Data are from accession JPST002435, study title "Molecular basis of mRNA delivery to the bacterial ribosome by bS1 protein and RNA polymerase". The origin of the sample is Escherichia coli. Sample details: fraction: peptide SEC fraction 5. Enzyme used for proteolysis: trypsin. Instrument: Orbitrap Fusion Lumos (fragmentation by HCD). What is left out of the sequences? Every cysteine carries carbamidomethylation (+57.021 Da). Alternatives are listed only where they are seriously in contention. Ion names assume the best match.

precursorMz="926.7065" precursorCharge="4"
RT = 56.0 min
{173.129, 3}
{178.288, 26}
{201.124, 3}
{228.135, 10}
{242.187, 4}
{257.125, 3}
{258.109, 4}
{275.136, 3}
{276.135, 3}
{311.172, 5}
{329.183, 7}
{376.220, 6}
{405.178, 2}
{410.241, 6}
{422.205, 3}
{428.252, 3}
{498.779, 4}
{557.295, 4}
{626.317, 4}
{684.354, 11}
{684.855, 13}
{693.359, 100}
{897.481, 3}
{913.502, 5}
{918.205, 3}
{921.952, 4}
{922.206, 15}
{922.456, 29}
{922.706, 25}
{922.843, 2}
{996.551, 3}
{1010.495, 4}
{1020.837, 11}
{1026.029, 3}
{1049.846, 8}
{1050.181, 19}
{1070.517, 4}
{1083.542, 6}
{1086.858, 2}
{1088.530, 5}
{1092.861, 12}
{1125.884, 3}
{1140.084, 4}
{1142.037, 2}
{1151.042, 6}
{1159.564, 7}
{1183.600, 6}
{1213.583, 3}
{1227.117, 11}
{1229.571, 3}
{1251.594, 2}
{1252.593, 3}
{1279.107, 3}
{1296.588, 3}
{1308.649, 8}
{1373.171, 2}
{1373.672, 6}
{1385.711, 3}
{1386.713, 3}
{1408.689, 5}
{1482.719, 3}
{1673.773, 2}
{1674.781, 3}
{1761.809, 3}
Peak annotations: no ion series assigned
Plausible peptides: no reliable match